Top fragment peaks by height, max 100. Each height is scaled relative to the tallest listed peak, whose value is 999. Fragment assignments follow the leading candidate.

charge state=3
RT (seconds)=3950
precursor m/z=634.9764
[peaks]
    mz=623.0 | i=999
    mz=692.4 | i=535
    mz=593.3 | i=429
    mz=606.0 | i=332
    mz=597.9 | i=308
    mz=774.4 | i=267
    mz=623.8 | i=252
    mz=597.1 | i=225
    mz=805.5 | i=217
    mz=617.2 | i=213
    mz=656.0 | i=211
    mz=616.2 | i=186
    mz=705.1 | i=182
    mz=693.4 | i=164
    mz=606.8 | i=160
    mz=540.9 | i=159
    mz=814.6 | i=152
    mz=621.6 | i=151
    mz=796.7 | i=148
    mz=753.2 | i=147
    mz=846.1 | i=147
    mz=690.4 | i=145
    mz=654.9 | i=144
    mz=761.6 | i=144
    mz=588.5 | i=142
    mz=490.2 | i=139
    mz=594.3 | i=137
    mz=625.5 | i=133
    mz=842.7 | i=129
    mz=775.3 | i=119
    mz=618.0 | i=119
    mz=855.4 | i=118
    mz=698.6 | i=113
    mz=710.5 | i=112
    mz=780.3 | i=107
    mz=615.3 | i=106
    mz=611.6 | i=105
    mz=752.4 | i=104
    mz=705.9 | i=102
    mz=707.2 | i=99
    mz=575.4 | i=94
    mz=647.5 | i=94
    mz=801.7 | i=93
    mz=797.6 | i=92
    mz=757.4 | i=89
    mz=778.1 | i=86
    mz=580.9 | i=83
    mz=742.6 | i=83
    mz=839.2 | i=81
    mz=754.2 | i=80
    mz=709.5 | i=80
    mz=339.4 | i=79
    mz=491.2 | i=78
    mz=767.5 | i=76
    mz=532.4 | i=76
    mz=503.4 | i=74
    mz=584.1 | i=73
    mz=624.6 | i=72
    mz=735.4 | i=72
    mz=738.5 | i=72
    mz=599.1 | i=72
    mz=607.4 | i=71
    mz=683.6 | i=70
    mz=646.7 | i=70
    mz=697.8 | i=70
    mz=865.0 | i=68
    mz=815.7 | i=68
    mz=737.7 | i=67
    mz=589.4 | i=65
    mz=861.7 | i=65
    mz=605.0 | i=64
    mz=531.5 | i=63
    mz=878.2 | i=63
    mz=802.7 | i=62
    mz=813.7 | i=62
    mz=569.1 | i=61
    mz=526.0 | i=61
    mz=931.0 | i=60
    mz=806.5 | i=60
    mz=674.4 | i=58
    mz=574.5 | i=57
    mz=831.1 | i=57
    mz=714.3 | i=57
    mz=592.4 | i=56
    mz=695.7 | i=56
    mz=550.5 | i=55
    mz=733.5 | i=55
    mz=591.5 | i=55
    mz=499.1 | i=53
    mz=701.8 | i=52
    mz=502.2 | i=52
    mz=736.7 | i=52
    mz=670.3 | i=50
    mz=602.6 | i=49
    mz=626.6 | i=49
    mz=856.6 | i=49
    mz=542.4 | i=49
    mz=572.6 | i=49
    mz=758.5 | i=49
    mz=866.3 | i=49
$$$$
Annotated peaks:
  593.3 y5
  692.4 y6
  805.5 y7
  606.0 b11++
  656.0 b12++
  707.2 b13++
  814.6 b15++
  490.2 y4 or b9-H2O++
  594.3 y5 isotope
  693.4 y6 isotope
  806.5 y7 isotope
Candidate sequences:
  DLHNMQNGSTLVCTLTR: 0.99
Chemical formula: C77H131N25O27S2
Calculated mass: 1901.9088 Da
Mass error: -0.7 ppm
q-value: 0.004
Protein match: Methylcytosine dioxygenase TET2 (TET2, Q6N021)
Location: 1384-1400
Protein's organism: Homo sapiens
Neutral mass: 1901.907 Da

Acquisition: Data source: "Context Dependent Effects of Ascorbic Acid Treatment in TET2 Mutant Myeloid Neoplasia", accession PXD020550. Taxon: Homo sapiens. Digestion of the proteins employed trypsin. The instrument in this experiment was LTQ Orbitrap Elite; ions were fragmented by CID. The fragment scans are low resolution (about ±0.5 m/z).